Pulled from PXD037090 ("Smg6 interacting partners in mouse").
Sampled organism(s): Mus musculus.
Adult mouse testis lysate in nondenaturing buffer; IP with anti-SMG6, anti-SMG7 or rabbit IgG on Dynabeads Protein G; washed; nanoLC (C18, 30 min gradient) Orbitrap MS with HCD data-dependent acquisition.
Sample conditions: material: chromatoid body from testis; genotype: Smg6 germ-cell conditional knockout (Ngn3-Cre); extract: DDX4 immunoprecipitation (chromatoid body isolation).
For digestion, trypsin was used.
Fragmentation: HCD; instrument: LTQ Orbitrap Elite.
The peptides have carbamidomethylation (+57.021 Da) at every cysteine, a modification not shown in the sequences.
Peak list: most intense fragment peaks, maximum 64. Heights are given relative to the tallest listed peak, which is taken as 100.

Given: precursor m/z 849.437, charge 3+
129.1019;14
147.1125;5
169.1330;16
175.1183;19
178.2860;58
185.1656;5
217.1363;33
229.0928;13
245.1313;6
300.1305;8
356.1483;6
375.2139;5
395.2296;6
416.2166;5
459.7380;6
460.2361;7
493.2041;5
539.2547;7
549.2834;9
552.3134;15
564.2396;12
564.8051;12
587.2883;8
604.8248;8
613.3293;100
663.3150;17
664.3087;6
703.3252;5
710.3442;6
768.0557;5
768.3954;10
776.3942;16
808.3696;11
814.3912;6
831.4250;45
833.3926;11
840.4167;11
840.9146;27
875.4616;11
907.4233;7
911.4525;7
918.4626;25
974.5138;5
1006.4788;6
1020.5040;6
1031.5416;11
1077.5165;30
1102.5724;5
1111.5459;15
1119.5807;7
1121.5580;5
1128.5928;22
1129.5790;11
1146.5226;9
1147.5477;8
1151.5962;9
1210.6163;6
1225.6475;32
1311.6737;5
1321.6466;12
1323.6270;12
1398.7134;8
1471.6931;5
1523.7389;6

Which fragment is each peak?
147.1125: y1 +K
831.4250: y7
416.2166: y7^2+
918.4626: y8 +S
459.7380: y8^2+
1031.5416: y9 +L
1128.5928: y10 +P
564.8051: y10^2+
1225.6475: y11 +P
613.3293: y11^2+
1151.5962: y21^2+
768.0557: y21^3+
245.1313: b2 +IM
808.3696: b7
907.4233: b8 +V
1020.5040: b9 +L
1119.5807: b10 +V
1321.6466: b12 +SD
129.1019: y1-H2O
814.3912: y7-NH3
604.8248: y11-NH3^2+
217.1363: a2
395.2296: internal PPLS
493.2041: internal PEEH
564.2396: internal PEEHA
768.3954: y21^3+ isotope

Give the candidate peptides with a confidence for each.
IMPEEHAVLVSDPPLSPTSNREK [0.99]